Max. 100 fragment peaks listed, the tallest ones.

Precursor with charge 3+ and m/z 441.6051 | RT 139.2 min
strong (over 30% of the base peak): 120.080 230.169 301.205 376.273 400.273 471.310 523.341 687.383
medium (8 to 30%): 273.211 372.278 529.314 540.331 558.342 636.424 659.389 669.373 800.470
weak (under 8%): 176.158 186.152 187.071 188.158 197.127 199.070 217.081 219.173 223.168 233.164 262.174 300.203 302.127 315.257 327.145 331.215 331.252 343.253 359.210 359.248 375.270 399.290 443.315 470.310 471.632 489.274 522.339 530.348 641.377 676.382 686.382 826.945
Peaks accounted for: y1 +K[+229.1629] = 376.273 | y2 +F = 523.341 | y2 2+ = 262.174 | y3 +I = 636.424 | b1 +[+229.1629]-A = 301.205 | b2 +V = 400.273 | b3 +A = 471.310 | b4 +S = 558.342 | b5 +E = 687.383 | b6 +I = 800.470 | y1-NH3 = 359.248 | b4-H2O = 540.331 | b5-H2O = 669.373 | a1 = 273.211 | a2 = 372.278 | a3 = 443.315 | a4 = 530.348 | a5 = 659.389 | internal-SE-H2O = 199.070 | internal-SE = 217.081 | Imm-F = 120.080 | cleaved tag = 230.169
Interpretation: [+229.1629]-AVASEIFK[+229.1629] (confidence 99%)
Modifications: a TMT 6/10/11-plex tag on the N-terminus and a TMT 6/10/11-plex tag on K8
Calculated monoisotopic mass: 1321.8011 Da
Precursor mass error: -5.8 ppm
Explained intensity: 92%
Bond coverage: 7 of 7
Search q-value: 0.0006
Order not shown by the fragments: none

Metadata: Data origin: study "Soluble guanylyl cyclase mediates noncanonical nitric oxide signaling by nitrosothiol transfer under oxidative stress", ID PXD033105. Species listed for the study: Mus musculus and Rattus norvegicus. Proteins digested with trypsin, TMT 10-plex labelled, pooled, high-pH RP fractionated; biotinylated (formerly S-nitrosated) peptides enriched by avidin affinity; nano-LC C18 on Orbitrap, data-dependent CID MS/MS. Protease for the digest: trypsin. Instrument: Q Exactive HF.